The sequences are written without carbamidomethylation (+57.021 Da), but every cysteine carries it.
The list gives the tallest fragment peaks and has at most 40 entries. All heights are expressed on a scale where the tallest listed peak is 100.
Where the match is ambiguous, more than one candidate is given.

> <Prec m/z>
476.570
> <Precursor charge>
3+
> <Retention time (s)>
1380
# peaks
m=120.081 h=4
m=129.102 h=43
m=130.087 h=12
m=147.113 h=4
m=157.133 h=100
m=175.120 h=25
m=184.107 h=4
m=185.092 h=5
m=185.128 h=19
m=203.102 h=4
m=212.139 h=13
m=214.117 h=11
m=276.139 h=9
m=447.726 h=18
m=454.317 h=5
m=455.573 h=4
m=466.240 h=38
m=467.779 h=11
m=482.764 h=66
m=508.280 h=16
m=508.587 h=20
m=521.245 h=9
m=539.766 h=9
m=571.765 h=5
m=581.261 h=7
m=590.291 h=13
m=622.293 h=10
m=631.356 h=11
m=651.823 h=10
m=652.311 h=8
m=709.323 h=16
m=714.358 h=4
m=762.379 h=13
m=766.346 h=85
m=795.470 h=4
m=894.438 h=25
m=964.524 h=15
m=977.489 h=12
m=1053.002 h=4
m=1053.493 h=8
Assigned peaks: imm. F at 120.081; a2+ at 157.133; y1+ at 175.120; int TT-H2O at 185.092; b2+ at 185.128; int TT at 203.102; int M[+15.9949]K at 276.139; y9++ at 447.726; y4+ at 466.240; y10++ at 521.245; y11-CH4SO++ at 539.766; y11++ at 571.765; y5+ at 581.261; y12-CH4SO++ at 590.291; y12++ at 622.293; y6+ at 652.311; y7+ at 709.323; y8+ at 766.346; y9+ at 894.438
Proposed peptide: AITTM[+15.9949]KGGADSGFR (confidence 0.99)
Formula: C59H98N18O21S | Monoisotopic mass: 1426.6875 Da | Intensity explained: 59% | Stretches of unproven order: A1-I2, S11-F13

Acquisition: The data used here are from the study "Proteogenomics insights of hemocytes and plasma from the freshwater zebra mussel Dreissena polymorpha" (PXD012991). The origin of the sample is Dreissena polymorpha. Digestion: trypsin. Data were collected on Q Exactive.